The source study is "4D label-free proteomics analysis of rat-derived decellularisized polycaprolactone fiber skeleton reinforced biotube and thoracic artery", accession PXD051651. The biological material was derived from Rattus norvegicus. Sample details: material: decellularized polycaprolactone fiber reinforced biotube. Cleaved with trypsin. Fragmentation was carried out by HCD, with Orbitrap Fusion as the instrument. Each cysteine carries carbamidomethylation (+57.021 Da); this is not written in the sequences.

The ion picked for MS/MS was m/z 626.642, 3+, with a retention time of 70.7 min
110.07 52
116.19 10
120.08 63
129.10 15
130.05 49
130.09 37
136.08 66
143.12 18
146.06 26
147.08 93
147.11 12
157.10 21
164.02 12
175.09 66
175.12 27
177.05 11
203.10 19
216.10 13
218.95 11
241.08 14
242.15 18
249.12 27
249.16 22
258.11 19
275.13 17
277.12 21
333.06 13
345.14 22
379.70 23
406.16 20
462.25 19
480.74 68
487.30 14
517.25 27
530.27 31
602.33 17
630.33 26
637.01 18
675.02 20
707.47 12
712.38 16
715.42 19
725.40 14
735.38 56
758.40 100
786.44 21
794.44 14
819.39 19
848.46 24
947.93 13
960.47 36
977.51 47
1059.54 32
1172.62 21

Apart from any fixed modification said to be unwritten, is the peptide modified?
Reportable modification: yes; oxidation on W7.

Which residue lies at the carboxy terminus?
Glutamine, i.e. Q.

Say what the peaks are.
m/z 147.08: y1 +Q
m/z 819.39: y7
m/z 275.13: b2 +HH
m/z 517.25: b4 +EI
m/z 630.33: b5 +L
m/z 758.40: b6 +Q
m/z 379.70: b6^2+
m/z 960.47: b7 +W[+15.9949]
m/z 480.74: b7^2+
m/z 1059.54: b8 +V
m/z 530.27: b8^2+
m/z 1172.62: b9 +L
m/z 130.05: y1-NH3
m/z 258.11: y2-NH3
m/z 345.14: y3-NH3
m/z 110.07: imm(H)

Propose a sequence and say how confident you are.
HHEILQW[+15.9949]VLQTDSQQ
Confidence: 0.90

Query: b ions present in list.
b2, b4, b5, b6, b7, b8 and b9.

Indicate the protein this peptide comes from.
Leucine-rich repeat-containing protein 59 (Lrrc59, Q5RJR8), residues 293 to 307.

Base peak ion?
The ion b6 accounts for m/z 758.40: the first 6 residues (HHEILQ), charge 1+.